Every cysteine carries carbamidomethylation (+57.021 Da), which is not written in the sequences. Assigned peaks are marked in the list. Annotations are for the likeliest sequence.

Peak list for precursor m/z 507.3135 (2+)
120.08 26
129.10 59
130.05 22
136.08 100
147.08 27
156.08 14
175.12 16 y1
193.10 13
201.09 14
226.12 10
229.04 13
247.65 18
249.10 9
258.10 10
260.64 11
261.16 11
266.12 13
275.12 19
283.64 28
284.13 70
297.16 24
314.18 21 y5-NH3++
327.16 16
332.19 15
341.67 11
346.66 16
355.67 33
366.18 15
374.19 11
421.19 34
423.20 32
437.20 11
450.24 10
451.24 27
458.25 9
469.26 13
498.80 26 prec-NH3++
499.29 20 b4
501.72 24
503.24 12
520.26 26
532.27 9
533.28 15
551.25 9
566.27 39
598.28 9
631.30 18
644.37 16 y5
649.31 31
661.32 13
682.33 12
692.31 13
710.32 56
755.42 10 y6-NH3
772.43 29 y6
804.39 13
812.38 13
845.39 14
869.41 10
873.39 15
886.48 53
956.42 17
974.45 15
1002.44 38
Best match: KLQEALRR - 0.65; or KLEQLARR - 0.20
The fragments do not clearly separate these candidates.

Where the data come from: The sample was taken from Homo sapiens. The sample: material: frontal cortex; clinical group: Alzheimer's disease. Proteins were cut into peptides with Lys-N. Note that the data were acquired on Orbitrap Eclipse with HCD fragmentation.